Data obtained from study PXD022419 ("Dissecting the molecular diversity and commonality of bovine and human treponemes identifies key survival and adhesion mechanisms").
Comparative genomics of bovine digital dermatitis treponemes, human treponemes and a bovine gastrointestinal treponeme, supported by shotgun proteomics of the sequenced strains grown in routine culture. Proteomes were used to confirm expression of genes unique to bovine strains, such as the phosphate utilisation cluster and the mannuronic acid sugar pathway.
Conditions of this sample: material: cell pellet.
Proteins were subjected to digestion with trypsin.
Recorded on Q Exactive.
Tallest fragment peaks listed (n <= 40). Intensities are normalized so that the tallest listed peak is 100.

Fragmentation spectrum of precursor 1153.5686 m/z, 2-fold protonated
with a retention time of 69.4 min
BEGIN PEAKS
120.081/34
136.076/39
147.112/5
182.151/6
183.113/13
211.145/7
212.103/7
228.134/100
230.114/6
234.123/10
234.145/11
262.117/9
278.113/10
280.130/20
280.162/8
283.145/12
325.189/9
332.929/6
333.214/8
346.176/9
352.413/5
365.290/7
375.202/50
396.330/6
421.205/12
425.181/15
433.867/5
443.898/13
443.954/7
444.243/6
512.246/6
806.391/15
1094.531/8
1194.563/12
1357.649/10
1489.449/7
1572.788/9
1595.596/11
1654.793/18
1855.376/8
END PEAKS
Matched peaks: 147.112 y1 +K | 234.145 y2 +S | 333.214 y3 +V | 806.391 y7 | 1194.563 y11 | 1357.649 y12 +Y | 1654.793 y15 +PLS | 228.134 b2 +LN | 375.202 b3 +F | 444.243 y4-NH3 | 1094.531 b9-H2O | 211.145 internal PL | 212.103 internal NP | 230.114 internal TQ | 234.123 internal NF-CO | 262.117 internal NF | 278.113 internal YN | 325.189 internal NPL | 425.181 internal NFY | 120.081 immonium F | 136.076 immonium Y
Top candidate: LNFYNPLSYTSSLDETQVSK
P(correct): 90%
PTMs: none | Elemental formula: C103H156N24O36 | Explained intensity: 70% | Cleavages seen: 9 of 19 | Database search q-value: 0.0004 | Measured neutral mass: 2305.123 Da